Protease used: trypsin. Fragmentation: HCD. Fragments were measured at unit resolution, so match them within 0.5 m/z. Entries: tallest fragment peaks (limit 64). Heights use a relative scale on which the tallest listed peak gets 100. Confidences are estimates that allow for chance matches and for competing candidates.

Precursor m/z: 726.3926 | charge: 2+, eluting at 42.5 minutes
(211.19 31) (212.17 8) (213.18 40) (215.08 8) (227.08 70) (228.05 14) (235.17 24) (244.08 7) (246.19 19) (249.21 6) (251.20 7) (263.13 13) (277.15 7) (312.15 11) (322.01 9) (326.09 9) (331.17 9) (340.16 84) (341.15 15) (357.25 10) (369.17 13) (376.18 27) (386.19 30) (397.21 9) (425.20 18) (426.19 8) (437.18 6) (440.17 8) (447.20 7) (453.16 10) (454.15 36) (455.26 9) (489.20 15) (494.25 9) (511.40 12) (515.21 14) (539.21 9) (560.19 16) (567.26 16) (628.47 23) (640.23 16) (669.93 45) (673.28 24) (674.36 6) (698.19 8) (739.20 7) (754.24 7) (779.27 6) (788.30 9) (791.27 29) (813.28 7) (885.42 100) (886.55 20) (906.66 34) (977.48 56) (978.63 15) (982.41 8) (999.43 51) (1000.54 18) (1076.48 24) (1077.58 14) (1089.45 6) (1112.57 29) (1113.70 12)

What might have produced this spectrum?
LPEINPDLANEVK
Conf.: 0.99

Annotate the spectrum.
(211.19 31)[b2] (212.17 8)[unknown] (213.18 40)[unknown] (215.08 8)[unknown] (227.08 70)[unknown] (228.05 14)[unknown] (235.17 24)[unknown] (244.08 7)[unknown] (246.19 19)[y2] (249.21 6)[unknown] (251.20 7)[unknown] (263.13 13)[unknown] (277.15 7)[unknown] (312.15 11)[a3] (322.01 9)[unknown] (326.09 9)[unknown] (331.17 9)[unknown] (340.16 84)[b3] (341.15 15)[unknown] (357.25 10)[unknown] (369.17 13)[unknown] (376.18 27)[unknown] (386.19 30)[unknown] (397.21 9)[unknown] (425.20 18)[a4] (426.19 8)[unknown] (437.18 6)[unknown] (440.17 8)[unknown] (447.20 7)[unknown] (453.16 10)[b4] (454.15 36)[unknown] (455.26 9)[unknown] (489.20 15)[y4] (494.25 9)[unknown] (511.40 12)[unknown] (515.21 14)[unknown] (539.21 9)[a5] (560.19 16)[y5] (567.26 16)[b5] (628.47 23)[unknown] (640.23 16)[unknown] (669.93 45)[y12(2+)] (673.28 24)[y6] (674.36 6)[y6 iso1] (698.19 8)[unknown] (739.20 7)[unknown] (754.24 7)[unknown] (779.27 6)[b7] (788.30 9)[y7] (791.27 29)[unknown] (813.28 7)[unknown] (885.42 100)[y8] (886.55 20)[y8 iso1] (906.66 34)[unknown] (977.48 56)[unknown] (978.63 15)[unknown] (982.41 8)[y9-17] (999.43 51)[y9] (1000.54 18)[y9 iso1] (1076.48 24)[unknown] (1077.58 14)[unknown] (1089.45 6)[unknown] (1112.57 29)[y10] (1113.70 12)[y10 iso1]

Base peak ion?
It is y8 at m/z 885.42: the last 8 residues (PDLANEVK), charge 1+.

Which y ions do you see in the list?
y2, y4, y5, y6, y7, y8, y9, y10 and y12.

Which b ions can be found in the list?
b2, b3, b4, b5 and b7.

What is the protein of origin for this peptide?
Stage III sporulation protein D (spoIIID, P15281), residues 45 to 57.